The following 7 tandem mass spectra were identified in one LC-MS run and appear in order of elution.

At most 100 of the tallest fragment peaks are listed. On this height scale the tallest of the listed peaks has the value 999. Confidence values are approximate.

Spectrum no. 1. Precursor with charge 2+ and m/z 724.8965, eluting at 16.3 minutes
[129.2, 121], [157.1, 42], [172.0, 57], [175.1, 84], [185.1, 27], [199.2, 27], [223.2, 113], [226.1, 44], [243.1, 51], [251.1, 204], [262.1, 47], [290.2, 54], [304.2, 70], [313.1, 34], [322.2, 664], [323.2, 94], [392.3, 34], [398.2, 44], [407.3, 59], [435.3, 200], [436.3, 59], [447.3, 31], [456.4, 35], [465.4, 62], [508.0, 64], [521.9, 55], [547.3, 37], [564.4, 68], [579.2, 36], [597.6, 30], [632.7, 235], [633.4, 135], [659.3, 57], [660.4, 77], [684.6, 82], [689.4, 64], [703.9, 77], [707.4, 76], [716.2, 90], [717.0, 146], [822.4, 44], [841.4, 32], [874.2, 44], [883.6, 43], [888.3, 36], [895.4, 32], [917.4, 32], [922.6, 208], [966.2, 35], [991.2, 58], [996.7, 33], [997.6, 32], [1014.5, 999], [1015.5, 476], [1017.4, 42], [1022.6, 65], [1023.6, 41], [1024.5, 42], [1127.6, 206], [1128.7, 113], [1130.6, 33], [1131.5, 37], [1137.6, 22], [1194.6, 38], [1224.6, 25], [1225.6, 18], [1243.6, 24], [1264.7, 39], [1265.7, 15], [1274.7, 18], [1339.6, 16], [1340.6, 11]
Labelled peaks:
| m/z | ion |
|---|---|
| 1014.5 | y(8) |
| 322.2 | b(3) |
| 1015.5 | y(8) M+1 |
| 632.7 | y(10)++ |
| 1127.6 | y(9) |
| 435.3 | b(4) |
| 1128.7 | y(9) M+1 |
| 716.2 | prec-H2O++ |
| 175.1 | y(1) |
| 660.4 | y(5) |
| 304.2 | b(3)-H2O |
| 564.4 | y(9)++ |
| 689.4 | y(11)++ |
| 436.3 | b(4) M+1 |
| 407.3 | a(4) |
| 290.2 | y(2) |
| 1264.7 | y(10) |
| 547.3 | y(4) |
| 917.4 | y(7) |
| 185.1 | b(2) |
| 1274.7 | b(11) |
| 1265.7 | y(10) M+1 |
Best match: AIHLPEQLKEDR
Estimated probability: 99%
Explained intensity: 57%
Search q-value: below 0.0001

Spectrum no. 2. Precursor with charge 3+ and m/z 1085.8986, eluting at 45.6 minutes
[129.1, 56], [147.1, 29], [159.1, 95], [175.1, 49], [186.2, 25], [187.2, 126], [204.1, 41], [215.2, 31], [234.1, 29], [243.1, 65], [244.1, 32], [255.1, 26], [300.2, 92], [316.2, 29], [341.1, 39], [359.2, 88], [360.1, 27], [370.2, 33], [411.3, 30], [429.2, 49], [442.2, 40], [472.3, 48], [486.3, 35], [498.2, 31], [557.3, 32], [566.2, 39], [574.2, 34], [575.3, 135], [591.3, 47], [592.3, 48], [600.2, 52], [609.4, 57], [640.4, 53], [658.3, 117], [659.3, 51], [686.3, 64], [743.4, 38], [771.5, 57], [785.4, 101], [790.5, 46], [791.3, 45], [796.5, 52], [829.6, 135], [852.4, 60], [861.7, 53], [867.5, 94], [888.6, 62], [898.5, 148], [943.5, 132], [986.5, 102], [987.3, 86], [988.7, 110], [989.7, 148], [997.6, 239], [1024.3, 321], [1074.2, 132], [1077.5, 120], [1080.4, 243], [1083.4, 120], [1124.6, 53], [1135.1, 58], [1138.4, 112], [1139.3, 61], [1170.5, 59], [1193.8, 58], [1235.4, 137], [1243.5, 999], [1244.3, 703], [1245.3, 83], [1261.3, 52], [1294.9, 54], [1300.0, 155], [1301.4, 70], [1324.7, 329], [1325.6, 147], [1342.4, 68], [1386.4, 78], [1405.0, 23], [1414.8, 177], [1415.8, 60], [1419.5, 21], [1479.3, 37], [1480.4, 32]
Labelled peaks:
| m/z | ion |
|---|---|
| 1243.5 | y(24)++ |
| 1024.3 | y(30)+++ |
| 1300.0 | y(25)++ |
| 575.3 | y(5) |
| 943.5 | y(28)+++ |
| 1074.2 | y(21)++ |
| 187.2 | b(2) |
| 1077.5 | y(10) |
| 658.3 | b(7) |
| 1138.4 | y(22)++ |
| 986.5 | y(29)+++ |
| 159.1 | a(2) |
| 300.2 | b(3) |
| 359.2 | y(3) |
| 771.5 | b(8) |
| 659.3 | b(7) M+1 |
| 429.2 | b(4) |
| 175.1 | y(1) |
| 341.1 | y(3)-H2O |
| 486.3 | b(5) |
| 557.3 | y(5)-H2O |
| 411.3 | b(4)-H2O |
| 360.1 | y(3) M+1 |
Best match: SVLEGGDIPLQGLSGLKRPSSSASTKDSESPR
Estimated probability: 90%
Explained intensity: 38%
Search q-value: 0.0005

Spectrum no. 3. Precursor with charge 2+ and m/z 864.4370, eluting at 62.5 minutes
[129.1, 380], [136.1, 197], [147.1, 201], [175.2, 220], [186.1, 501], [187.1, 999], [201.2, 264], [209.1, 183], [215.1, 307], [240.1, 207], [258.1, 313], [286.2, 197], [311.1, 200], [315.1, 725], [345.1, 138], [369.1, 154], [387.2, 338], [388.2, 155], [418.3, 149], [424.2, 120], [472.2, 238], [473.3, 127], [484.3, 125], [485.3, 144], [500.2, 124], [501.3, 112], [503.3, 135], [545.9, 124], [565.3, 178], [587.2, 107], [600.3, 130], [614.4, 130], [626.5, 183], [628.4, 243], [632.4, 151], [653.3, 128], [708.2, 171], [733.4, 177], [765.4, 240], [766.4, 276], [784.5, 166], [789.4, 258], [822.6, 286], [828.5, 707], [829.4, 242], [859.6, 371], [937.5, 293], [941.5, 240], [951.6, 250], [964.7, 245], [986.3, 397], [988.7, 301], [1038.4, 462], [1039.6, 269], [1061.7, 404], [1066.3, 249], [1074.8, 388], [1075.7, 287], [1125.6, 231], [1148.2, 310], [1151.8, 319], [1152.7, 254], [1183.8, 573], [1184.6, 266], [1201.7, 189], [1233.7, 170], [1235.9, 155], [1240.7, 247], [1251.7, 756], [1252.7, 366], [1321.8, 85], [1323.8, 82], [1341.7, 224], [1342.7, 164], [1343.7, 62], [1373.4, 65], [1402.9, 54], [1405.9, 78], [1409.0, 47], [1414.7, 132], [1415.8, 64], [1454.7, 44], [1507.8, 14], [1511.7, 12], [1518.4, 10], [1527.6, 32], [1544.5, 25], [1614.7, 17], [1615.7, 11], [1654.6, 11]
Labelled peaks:
| m/z | ion |
|---|---|
| 1038.4 | y(10) |
| 129.1 | y(1)-H2O |
| 387.2 | b(4) |
| 258.1 | b(3) |
| 1039.6 | y(10) M+1 |
| 201.2 | b(2) |
| 951.6 | y(9) |
| 1240.7 | y(12) |
| 765.4 | y(7) |
| 1125.6 | y(11) |
| 1341.7 | y(13) |
| 240.1 | b(3)-H2O |
| 147.1 | y(1) |
| 565.3 | y(5) |
| 1342.7 | y(13) M+1 |
| 369.1 | b(4)-H2O |
| 418.3 | y(4) |
| 1527.6 | y(15) |
| 1614.7 | y(16) |
| 1615.7 | y(16) M+1 |
Best match: LSGETDSSSVSIFTGIK
Estimated probability: 90%
Explained intensity: 22%
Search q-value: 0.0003

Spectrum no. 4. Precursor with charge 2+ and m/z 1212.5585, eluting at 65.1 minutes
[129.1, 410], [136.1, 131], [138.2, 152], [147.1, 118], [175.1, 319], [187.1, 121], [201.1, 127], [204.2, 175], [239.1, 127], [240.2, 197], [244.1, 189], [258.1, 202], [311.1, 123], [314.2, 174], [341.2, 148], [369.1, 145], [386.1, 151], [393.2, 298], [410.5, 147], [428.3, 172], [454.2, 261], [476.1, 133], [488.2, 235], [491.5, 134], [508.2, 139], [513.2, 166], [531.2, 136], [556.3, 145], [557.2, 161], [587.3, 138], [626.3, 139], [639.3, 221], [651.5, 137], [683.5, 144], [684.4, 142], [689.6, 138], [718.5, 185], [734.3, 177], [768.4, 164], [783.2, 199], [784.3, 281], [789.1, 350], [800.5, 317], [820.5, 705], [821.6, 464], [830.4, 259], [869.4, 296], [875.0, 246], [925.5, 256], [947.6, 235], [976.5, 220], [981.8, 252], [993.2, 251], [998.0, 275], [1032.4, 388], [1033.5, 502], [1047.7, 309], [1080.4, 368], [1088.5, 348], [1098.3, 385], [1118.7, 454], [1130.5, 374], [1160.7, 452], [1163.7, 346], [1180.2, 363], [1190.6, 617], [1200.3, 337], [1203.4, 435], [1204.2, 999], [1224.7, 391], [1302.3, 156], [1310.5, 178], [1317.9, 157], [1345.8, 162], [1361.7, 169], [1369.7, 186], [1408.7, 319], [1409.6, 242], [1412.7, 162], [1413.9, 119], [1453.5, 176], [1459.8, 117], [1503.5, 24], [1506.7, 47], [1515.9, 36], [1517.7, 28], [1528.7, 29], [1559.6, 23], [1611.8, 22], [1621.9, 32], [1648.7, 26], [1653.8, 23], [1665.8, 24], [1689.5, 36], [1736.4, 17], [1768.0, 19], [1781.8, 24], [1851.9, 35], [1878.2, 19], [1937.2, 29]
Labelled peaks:
| m/z | ion |
|---|---|
| 1033.5 | y(16)++ |
| 1160.7 | y(9) |
| 1203.4 | prec-H2O++ |
| 1032.4 | y(8) |
| 1098.3 | y(17)++ |
| 1163.7 | b(9) |
| 1408.7 | y(11) |
| 175.1 | y(1) |
| 393.2 | y(3) |
| 869.4 | y(7) |
| 830.4 | b(7) |
| 1409.6 | y(11) M+1 |
| 488.2 | b(4) |
| 639.3 | y(5) |
| 768.4 | y(6) |
| 341.2 | b(3)-H2O |
| 683.5 | b(6)-H2O |
| 508.2 | y(4) |
| 587.3 | b(5) |
| 136.1 | immonium Y |
| 1768.0 | b(14)-H2O |
Best match: TKEEVNEWFTKYTEMDFAR
Estimated probability: 99%
Explained intensity: 27%
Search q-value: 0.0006

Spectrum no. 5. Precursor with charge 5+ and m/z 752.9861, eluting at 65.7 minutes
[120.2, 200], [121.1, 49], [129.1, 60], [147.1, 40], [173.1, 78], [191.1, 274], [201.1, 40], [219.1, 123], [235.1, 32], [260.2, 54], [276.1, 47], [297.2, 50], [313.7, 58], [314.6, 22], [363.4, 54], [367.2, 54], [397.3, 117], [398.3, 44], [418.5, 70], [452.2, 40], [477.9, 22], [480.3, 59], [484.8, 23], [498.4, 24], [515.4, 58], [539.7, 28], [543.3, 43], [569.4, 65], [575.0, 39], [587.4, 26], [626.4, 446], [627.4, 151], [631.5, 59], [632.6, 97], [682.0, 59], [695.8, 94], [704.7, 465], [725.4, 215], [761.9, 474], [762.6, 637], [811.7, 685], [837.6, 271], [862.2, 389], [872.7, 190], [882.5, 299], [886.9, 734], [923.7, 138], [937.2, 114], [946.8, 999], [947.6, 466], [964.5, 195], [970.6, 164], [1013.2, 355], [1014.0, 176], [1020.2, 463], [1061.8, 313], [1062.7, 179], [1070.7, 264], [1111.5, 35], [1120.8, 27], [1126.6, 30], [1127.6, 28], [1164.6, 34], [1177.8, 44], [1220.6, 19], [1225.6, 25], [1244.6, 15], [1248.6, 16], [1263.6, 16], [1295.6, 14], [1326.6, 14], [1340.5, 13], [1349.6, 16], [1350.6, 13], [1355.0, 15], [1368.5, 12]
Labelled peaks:
| m/z | ion |
|---|---|
| 946.8 | b(18)++ |
| 811.7 | y(15)++ |
| 761.9 | y(14)++ |
| 704.7 | y(13)++ |
| 1020.2 | b(19)++ |
| 626.4 | y(6) |
| 862.2 | y(16)++ |
| 1013.2 | b(28)+++ |
| 1061.8 | b(20)-H2O++ |
| 191.1 | a(2) |
| 1070.7 | b(20)++ |
| 725.4 | y(7) |
| 120.2 | immonium F |
| 970.6 | b(27)+++ |
| 627.4 | y(6) M+1 |
| 219.1 | b(2) |
| 397.3 | y(3) |
| 569.4 | y(5) |
| 129.1 | y(1)-H2O |
| 515.4 | a(6) |
| 313.7 | y(6)++ |
| 260.2 | y(2) |
| 363.4 | y(7)++ |
| 276.1 | b(3) |
| 1177.8 | b(22)++ |
| 398.3 | y(3) M+1 |
| 543.3 | b(6) |
| 201.1 | b(2)-H2O |
| 147.1 | y(1) |
| 1164.6 | y(11) |
Best match: AFGPGIEGKDVFREATTDFTVDSRPLTQVGGDHIK
Estimated probability: 99%
Explained intensity: 59%
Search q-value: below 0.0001

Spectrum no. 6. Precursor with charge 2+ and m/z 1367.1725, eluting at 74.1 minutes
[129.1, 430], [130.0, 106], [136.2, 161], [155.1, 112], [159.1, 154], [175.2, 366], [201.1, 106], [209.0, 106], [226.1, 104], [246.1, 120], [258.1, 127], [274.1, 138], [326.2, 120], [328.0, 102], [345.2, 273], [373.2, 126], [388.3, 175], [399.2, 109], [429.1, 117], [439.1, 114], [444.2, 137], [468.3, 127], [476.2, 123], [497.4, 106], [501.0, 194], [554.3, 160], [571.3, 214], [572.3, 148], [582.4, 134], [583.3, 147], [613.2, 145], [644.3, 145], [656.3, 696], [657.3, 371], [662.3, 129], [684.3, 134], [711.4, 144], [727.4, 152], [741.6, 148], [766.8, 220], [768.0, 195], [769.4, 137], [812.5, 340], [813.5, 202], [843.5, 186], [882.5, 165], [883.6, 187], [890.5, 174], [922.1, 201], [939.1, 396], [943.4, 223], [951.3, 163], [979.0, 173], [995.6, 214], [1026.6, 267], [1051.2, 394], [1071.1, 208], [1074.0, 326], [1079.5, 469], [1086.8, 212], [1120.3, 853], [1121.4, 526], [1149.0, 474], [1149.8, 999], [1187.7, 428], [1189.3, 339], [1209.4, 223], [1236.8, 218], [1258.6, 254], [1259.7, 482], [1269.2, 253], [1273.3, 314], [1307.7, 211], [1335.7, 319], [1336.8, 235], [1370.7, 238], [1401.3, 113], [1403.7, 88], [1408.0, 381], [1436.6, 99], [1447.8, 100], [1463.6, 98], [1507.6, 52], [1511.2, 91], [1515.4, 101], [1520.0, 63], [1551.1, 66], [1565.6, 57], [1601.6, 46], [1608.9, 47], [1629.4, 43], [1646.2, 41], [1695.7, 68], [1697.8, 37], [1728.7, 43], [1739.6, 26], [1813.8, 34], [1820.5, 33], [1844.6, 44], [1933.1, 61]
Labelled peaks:
| m/z | ion |
|---|---|
| 656.3 | y(6) |
| 657.3 | y(6) M+1 |
| 175.2 | y(1) |
| 345.2 | b(3) or y(3) |
| 1026.6 | b(10) |
| 882.5 | b(8) |
| 136.2 | immonium Y |
| 769.4 | y(7) |
| 684.3 | a(6) |
| 246.1 | y(2) |
Best match: TDKYGFLGGSQYSGSLESSIPVDVAR
Estimated probability: 90%
Explained intensity: 13%
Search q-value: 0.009

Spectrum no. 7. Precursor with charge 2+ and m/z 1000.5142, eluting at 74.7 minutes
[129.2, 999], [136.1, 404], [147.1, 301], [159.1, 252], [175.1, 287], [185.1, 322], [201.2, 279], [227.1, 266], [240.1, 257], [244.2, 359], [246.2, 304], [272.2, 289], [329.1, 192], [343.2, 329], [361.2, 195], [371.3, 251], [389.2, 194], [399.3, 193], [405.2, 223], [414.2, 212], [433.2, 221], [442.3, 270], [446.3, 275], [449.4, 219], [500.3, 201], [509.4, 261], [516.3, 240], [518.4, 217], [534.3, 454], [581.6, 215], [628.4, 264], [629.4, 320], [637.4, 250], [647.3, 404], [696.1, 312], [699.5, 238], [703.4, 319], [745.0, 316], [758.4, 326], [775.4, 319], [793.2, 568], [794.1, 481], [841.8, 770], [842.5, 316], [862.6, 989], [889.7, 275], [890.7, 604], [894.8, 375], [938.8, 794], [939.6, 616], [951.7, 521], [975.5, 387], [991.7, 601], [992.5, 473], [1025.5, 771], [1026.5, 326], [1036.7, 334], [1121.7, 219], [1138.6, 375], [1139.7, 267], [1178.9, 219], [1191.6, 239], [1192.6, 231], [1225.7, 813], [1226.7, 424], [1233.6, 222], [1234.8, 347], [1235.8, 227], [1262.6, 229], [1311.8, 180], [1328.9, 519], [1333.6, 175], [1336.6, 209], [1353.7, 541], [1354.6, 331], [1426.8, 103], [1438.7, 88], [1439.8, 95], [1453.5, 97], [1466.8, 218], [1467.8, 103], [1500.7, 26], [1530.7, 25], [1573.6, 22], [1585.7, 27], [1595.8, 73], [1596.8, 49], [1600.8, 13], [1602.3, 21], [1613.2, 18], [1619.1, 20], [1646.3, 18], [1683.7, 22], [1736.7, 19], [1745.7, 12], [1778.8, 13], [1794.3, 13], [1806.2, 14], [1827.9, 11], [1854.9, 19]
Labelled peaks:
| m/z | ion |
|---|---|
| 129.2 | y(1)-H2O |
| 862.6 | y(15)++ or b(7) |
| 1225.7 | y(11) |
| 1025.5 | y(9) |
| 991.7 | prec-H2O++ |
| 1353.7 | y(12) |
| 534.3 | b(4) |
| 1226.7 | y(11) M+1 |
| 136.1 | immonium Y |
| 647.3 | b(5) |
| 975.5 | b(8) |
| 1138.6 | y(10) |
| 1354.6 | y(12) M+1 |
| 1026.5 | y(9) M+1 |
| 758.4 | b(6)-NH3 |
| 629.4 | b(5)-H2O |
| 775.4 | b(6) |
| 246.2 | y(2) |
| 147.1 | y(1) |
| 446.3 | y(4) |
| 1139.7 | y(10) M+1 |
| 516.3 | b(4)-H2O |
| 1191.6 | b(10) |
| 1262.6 | b(11) |
| 405.2 | b(3) |
| 1466.8 | y(13) |
| 1336.6 | y(12)-NH3 |
| 1467.8 | y(13) M+1 |
| 1595.8 | y(14) |
| 1596.8 | y(14) M+1 |
Best match: FEKELQSISEAYESLVK
Estimated probability: 99%
Explained intensity: 41%
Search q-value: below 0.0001

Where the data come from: Species: Mus musculus. Experimental condition: strain: TX1072 female embryonic stem cell line or derived clone; material: embryonic stem cell nuclear extract; extract: anti-FLAG immunoprecipitation, on-bead digest. The digestion used trypsin. Measured on Orbitrap Fusion (HCD). The fragment scans are low resolution (about ±0.5 m/z).